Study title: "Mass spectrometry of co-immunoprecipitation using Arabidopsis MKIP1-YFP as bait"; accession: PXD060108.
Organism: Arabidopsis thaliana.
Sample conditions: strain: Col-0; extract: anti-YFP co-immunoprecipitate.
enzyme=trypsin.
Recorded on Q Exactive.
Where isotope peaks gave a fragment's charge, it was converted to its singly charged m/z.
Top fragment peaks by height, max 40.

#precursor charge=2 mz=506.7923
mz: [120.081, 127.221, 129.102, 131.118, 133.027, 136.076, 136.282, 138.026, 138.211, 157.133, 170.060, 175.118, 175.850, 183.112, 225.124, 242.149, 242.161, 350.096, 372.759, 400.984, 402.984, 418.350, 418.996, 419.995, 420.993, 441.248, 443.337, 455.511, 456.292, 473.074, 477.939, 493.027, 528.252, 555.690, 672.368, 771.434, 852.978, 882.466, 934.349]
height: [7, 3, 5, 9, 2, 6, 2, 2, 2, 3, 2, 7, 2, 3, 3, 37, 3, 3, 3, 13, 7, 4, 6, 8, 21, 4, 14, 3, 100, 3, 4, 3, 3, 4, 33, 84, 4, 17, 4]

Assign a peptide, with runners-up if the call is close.
* IQVTDPIAR 98%

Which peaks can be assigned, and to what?
456.29 y4
771.43 y7
242.15 b2
672.37 y6
882.47 y8-NH3
175.12 y1
441.25 y8-H2O²⁺
225.12 b2-NH3

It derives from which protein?
DNA-directed RNA polymerases II and IV subunit 5A (NRPB5A, O81098), residues 168 to 176; it is shared, with other genes numbering 1.

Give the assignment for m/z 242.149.
Assignment for m/z 242.149: b2, i.e. the first 2 residues (IQ), charge 1+.

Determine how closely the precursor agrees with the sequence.
The deviation from the calculated m/z of 506.7929 is -1.2 ppm.

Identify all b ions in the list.
b2.